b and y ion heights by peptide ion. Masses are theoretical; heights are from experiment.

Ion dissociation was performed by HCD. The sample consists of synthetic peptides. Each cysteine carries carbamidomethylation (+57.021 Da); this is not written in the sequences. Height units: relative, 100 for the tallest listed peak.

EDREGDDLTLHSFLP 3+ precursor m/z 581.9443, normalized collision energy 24
#1 116.071 (48%) [y1]
#2 229.155 (2%) [y2]
#3 409.152 (1%) [b7++]
#4 516.217 (1%) [b9++]
#5 641.289 (8%) [b11++]
#6 684.805 (14%) [b12++]
#7 702.269 (1%) [b6]
#8 758.339 (46%) [b13++]
#9 814.881 (100%) [b14++]
#10 817.296 (2%) [b7]
#11 930.380 (1%) [b8]
#12 1031.428 (1%) [b9]
#13 1144.512 (3%) [b10]

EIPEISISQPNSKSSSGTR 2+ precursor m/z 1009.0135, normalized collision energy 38
#1 175.119 (6%) [y1]
#2 243.134 (6%) [b2]
#3 276.167 (1%) [y2]
#4 333.188 (1%) [y3]
#5 340.187 (40%) [b3]
#6 420.220 (3%) [y4]
#7 469.229 (6%) [b4]
#8 507.252 (5%) [y5]
#9 510.757 (7%) [y10++]
#10 582.313 (3%) [b5]
#11 594.284 (11%) [y6]
#12 618.302 (3%) [y12++]
#13 669.345 (2%) [b6]
#14 674.844 (3%) [y13++]
#15 718.360 (4%) [y14++]
#16 722.379 (5%) [y7]
#17 774.902 (5%) [y15++]
#18 809.411 (6%) [y8]
#19 839.424 (1%) [y16++]
#20 887.950 (11%) [y17++]
#21 923.454 (6%) [y9]
#22 1020.507 (100%) [y10]
#23 1148.565 (14%) [y11]
#24 1235.597 (56%) [y12]
#25 1348.682 (14%) [y13]
#26 1435.714 (29%) [y14]
#27 1548.798 (5%) [y15]
#28 1774.893 (1%) [y17]

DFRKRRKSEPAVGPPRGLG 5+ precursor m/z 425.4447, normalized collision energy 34
#1 189.123 (1%) [y2]
#2 250.153 (1%) [y5++]
#3 298.679 (15%) [y6++]
#4 327.190 (2%) [y7++]
#5 352.204 (1%) [b5++]
#6 401.895 (18%) [b9+++]
#7 412.243 (1%) [y9++]
#8 422.238 (3%) [y13+++]
#9 434.246 (20%) [b10+++]
#10 457.925 (74%) [b11+++]
#11 490.948 (18%) [b12+++]
#12 499.299 (100%) [y5]
#13 509.955 (56%) [b13+++]
#14 596.352 (11%) [y6]
#15 602.339 (3%) [b9++]
#16 650.865 (1%) [b10++]
#17 653.373 (10%) [y7]
#18 686.384 (18%) [b11++]
#19 764.429 (1%) [b13++]

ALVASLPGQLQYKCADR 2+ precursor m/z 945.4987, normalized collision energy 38
#1 175.119 (31%) [y1]
#2 185.128 (43%) [b2]
#3 284.197 (33%) [b3]
#4 442.266 (5%) [b5]
#5 521.214 (16%) [y4]
#6 649.309 (6%) [y5]
#7 668.327 (23%) [y11++]
#8 812.372 (13%) [y6]
#9 940.431 (12%) [y7]
#10 1053.515 (13%) [y8]
#11 1238.595 (14%) [y10]
#12 1335.647 (100%) [y11]
#13 1448.731 (5%) [y12]
#14 1535.763 (5%) [y13]

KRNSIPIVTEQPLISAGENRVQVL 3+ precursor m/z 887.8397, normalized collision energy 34
#1 132.102 (9%) [y1]
#2 231.170 (7%) [y2]
#3 285.203 (3%) [b2]
#4 348.711 (10%) [b6++]
#5 399.246 (6%) [b3]
#6 405.253 (19%) [b7++]
#7 454.787 (17%) [b8++]
#8 458.297 (2%) [y4]
#9 486.278 (8%) [b4]
#10 505.311 (14%) [b9++]
#11 569.833 (15%) [b10++]
#12 599.362 (55%) [b5]
#13 614.398 (4%) [y5]
#14 633.862 (28%) [b11++]
#15 682.388 (15%) [b12++]
#16 696.415 (8%) [b6]
#17 728.441 (28%) [y6]
#18 738.930 (11%) [b13++]
#19 795.472 (5%) [b14++]
#20 809.499 (35%) [b7]
#21 857.484 (7%) [y7]
#22 908.568 (32%) [b8]
#23 914.505 (51%) [y8]
#24 985.543 (36%) [y9]
#25 1009.615 (6%) [b9]
#26 1072.575 (100%) [y10]
#27 1138.658 (33%) [b10]
#28 1185.659 (35%) [y11]
#29 1266.716 (28%) [b11]
#30 1298.743 (7%) [y12]
#31 1395.795 (36%) [y13]